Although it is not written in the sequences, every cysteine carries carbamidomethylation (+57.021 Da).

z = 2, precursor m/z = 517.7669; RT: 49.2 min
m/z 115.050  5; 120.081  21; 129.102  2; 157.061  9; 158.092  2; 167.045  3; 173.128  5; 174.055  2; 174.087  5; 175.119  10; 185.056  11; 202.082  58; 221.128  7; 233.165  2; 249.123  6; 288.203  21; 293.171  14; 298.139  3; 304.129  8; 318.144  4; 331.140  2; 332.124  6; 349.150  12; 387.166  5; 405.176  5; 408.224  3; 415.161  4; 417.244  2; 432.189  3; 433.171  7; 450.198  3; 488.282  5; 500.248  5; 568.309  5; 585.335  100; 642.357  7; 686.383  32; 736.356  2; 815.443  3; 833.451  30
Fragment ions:
- Imm-F, 120.08
- y1-NH3, 158.09
- a2, 174.09
- y1, 175.12
- b2-NH3, 185.06
- b2, 202.08
- int FT-CO, 221.13
- int FT, 249.12
- y2, 288.20
- y5²⁺, 293.17
- int PAE, 298.14
- b3-H2O, 331.14
- b3-NH3, 332.12
- b3, 349.15
- y7-H2O²⁺, 408.22
- y3, 417.24
- b4-H2O, 432.19
- b4-NH3, 433.17
- b4, 450.20
- y4, 488.28
- y5-NH3, 568.31
- y5, 585.34
- y6, 686.38
- y7-H2O, 815.44
- y7, 833.45
Possible sequences: {"SNFTPAELR": "confident"}
Elemental formula: C45H71N13O15
Calculated mass: 1033.5193 Da
Mass error: -0.0 ppm
Intensity explained: 85%
Bond coverage: 7 of 8
Protein: Importin subunit alpha (A0A0F7SWD6)
Residues: 18-26
Order not shown by the fragments: S1-N2

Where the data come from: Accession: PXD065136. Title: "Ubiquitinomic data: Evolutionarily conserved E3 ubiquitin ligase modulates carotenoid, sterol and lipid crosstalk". Organism of origin: Phaffia rhodozyma. Sample conditions: strain: CBS 6938; material: cells; time: 12 h culture; extract: K-ε-GG ubiquitin remnant peptide enrichment. Digestion: trypsin. Instrument = Q Exactive HF-X; fragmentation = HCD.